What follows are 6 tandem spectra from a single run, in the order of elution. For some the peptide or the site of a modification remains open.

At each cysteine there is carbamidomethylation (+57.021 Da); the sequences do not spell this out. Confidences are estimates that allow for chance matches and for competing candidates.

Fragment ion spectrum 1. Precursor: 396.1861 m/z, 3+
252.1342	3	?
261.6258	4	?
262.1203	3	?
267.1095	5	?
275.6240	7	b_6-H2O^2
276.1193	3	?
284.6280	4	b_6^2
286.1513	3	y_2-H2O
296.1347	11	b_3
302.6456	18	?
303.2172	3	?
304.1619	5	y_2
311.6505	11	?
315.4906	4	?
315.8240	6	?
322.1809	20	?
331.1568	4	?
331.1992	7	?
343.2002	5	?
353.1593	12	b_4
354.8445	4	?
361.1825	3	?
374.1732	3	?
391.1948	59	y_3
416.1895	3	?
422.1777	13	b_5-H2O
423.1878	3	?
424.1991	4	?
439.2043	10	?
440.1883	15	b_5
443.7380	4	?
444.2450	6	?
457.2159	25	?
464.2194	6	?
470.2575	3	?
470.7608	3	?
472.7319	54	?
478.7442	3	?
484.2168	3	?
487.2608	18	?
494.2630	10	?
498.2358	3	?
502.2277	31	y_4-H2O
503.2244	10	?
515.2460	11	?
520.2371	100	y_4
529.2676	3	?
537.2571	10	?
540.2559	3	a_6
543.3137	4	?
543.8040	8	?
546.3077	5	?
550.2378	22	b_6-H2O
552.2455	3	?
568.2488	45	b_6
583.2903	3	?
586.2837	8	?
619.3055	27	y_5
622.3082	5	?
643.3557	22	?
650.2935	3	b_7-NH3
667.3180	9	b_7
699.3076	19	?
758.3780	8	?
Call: SHAGSQVESER, 0.99
Calculated mass: 1185.5374 Da
Stretches of unproven order: S1-A3, E10-R11

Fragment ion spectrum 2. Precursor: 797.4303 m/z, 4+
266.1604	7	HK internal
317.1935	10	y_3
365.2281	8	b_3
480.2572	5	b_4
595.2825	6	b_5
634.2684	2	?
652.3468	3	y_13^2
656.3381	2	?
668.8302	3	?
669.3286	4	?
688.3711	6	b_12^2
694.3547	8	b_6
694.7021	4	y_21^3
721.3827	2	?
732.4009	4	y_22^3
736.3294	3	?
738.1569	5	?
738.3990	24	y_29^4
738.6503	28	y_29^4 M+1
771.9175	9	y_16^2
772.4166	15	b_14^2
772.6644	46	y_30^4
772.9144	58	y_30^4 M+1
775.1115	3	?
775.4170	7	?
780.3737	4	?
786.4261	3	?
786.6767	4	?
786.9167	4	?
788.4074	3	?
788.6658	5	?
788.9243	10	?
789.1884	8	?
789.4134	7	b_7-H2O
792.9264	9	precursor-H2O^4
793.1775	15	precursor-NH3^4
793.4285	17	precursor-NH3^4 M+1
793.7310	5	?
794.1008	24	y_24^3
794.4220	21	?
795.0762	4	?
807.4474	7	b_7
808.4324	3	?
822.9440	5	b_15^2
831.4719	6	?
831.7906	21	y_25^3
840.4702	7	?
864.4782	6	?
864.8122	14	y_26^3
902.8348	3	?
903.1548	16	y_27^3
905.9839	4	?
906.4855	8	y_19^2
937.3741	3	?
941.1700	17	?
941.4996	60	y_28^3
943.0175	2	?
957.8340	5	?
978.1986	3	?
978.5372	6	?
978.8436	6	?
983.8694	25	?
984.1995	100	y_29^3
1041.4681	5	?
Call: VHKDDVLGQLNRPATPAAPAQPAGPRPN[+0.9840]AAR, 0.70; else VHKDDVLGQLNRPATPAAPAQ[+0.9840]PAGPRPNAAR, 0.05; else none of these, 0.25

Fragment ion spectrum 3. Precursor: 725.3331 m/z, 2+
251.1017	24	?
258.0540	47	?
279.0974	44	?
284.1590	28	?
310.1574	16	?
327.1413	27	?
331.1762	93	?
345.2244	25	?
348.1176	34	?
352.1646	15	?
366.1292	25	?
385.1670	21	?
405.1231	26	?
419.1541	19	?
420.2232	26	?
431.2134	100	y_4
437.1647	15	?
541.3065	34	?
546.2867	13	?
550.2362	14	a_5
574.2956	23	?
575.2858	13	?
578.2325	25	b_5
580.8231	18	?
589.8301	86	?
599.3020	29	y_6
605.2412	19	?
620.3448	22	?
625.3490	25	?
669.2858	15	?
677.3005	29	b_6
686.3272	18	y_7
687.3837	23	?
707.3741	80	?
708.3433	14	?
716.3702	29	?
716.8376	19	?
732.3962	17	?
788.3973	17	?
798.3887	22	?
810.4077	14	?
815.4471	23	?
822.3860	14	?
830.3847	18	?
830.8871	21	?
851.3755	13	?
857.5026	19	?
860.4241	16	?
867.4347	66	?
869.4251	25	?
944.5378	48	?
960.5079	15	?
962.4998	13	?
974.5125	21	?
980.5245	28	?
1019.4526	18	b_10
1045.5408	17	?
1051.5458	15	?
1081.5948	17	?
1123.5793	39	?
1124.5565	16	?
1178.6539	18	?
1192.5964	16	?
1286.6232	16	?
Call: MEM[+15.9949]GLVSSPAPVSE, 0.60; else M[+15.9949]EMGLVSSPAPVSE, 0.15; else none of these, 0.25

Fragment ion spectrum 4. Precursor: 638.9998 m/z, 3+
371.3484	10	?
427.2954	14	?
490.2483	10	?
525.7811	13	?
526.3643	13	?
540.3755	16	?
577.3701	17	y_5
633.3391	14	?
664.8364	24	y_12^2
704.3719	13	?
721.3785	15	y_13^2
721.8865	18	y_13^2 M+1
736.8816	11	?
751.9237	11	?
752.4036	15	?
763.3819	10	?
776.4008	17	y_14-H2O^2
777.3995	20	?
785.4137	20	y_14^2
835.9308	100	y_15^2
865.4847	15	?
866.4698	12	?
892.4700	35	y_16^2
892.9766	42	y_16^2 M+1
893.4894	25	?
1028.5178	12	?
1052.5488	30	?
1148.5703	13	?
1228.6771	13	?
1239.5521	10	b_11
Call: MLTQLTVDADEVALFVK with a sodium ion in place of a proton (+21.982 Da); the site is not settled, 0.40; else none of these, 0.60

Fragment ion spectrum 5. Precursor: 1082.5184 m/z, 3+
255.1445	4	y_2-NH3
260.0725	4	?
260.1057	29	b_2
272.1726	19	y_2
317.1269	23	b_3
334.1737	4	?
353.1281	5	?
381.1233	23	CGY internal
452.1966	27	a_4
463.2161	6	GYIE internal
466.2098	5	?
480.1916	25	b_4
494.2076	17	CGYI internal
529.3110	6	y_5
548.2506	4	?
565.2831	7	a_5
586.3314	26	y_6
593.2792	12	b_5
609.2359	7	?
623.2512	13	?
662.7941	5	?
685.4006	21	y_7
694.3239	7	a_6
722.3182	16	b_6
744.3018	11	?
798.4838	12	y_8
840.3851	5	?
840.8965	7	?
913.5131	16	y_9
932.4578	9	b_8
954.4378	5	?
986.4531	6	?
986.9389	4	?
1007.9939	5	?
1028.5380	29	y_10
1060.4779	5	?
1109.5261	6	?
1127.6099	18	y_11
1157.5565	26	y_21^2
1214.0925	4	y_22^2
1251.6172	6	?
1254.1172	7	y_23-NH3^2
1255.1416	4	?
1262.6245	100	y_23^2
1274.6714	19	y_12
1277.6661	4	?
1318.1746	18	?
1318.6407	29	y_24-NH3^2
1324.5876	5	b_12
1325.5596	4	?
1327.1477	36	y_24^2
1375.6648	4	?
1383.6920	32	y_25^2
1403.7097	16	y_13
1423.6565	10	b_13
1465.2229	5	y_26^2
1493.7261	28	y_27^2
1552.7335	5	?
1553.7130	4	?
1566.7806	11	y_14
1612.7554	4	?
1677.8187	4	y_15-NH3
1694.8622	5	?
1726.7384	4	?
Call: VCGYIEPLPSDAVQQYEFVDDIVGGSIPR, carrying a sodium ion in place of a proton (+21.982 Da) at an undetermined site, 0.90
Source protein: Elongation factor G 1 (fusA1, Q1D9P5)
Location: 509-537

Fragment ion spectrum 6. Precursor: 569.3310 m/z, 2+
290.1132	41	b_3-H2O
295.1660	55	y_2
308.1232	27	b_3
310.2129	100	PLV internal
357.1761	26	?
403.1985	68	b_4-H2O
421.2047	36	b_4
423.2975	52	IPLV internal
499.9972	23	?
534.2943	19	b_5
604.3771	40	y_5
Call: GYSIIPLVLY, 0.90
Calculated mass: 1136.6481 Da
Source protein: SsrA-binding protein (smpB, Q1DAN7)
Location: 112-121
Stretches of unproven order: G1-S3, P6-V8, L9-Y10

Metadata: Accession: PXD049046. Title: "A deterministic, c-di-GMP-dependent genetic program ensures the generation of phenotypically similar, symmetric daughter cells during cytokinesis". Taxon: Myxococcus xanthus. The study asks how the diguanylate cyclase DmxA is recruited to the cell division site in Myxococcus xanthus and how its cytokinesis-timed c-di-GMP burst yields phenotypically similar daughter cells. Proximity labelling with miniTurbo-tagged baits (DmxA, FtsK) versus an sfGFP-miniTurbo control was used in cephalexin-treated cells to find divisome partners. Proteins were proteolysed with trypsin. Instrument: Orbitrap Exploris 480, HCD.